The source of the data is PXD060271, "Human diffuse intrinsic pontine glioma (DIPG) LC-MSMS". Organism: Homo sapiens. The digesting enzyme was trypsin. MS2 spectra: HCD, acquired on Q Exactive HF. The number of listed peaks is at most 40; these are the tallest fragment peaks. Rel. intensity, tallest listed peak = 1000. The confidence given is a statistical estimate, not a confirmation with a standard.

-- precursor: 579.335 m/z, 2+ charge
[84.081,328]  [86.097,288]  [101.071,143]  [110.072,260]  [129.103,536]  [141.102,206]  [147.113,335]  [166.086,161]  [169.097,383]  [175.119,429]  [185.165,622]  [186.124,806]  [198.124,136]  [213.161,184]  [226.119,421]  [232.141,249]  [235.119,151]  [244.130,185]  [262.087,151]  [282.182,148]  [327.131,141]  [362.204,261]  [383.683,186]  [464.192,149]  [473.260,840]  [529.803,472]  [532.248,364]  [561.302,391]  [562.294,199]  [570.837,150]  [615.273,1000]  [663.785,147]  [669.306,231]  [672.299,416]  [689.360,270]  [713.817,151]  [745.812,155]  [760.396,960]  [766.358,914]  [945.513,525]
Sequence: VLK(+57.02)AQAQSQK - probable
PTMs: carbamidomethylation on K3
Theoretical neutral mass: 1156.6564 Da
Explained intensity: 44%
Backbone bonds with an ion: 7 of 9
Source protein: Large ribosomal subunit protein eL34 (RPL34, P49207)
Position in protein: 106-115
Neutral mass: 1156.655 Da
Residues the ladder does not order: A6-Q7, S8-Q9
Explained peaks:
mz,ion
84.081,immonium K-NH3
86.097,immonium L/I
101.071,immonium Q
129.103,y1-H2O
147.113,y1
185.165,a2
213.161,b2
362.204,y3
473.260,y8 2+
529.803,y9 2+
561.302,y5
689.360,y6
760.396,y7
945.513,y8